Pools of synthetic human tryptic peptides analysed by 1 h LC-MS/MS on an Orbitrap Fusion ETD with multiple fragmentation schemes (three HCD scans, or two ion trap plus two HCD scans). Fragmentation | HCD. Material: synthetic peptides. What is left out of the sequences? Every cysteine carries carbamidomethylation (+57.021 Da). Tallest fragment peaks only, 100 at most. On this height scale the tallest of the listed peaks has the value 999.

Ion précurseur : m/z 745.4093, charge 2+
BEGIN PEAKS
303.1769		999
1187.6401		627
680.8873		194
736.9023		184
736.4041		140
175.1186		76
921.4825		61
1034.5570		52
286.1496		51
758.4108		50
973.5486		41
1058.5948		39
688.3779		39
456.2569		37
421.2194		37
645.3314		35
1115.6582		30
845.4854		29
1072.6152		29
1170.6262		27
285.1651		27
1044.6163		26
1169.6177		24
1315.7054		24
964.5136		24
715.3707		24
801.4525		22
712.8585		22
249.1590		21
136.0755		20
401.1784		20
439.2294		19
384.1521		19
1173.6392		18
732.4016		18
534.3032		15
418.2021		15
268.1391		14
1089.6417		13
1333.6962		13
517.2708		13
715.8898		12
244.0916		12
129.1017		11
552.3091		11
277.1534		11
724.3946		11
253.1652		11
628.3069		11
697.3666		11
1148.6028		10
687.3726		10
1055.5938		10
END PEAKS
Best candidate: EGLRLYLQVDQR
Assignment confidence: 0.99
PTMs: none; Calculated monoisotopic mass: 1488.8049 Da; Mass error: -0.6 ppm; Neutral mass: 1488.804 Da; Order not fixed by the main ion series: G2-R4
Matched peaks:
imm. Y 136.0755
y1 175.1186
internal DQ 244.0916
internal LY-CO 249.1590
internal LY 277.1534
y2-H2O 285.1651
y2-NH3 286.1496
y2 303.1769
y3-NH3 401.1784
y3 418.2021
b4-NH3 439.2294
b4 456.2569
y4 517.2708
b5-NH3 552.3091
y5-NH3 628.3069
y5 645.3314
y11²⁺ 680.8873
b6-NH3 715.3707
b6 732.4016
precursor-H2O²⁺ 736.4041
precursor-NH3²⁺ 736.9023
y6 758.4108
b7 845.4854
y7 921.4825
b8 973.5486
y8 1034.5570
a9 1044.6163
b9-NH3 1055.5938
b9 1072.6152
b10-H2O 1169.6177
b10-NH3 1170.6262
y9-NH3 1173.6392
b10 1187.6401
b11 1315.7054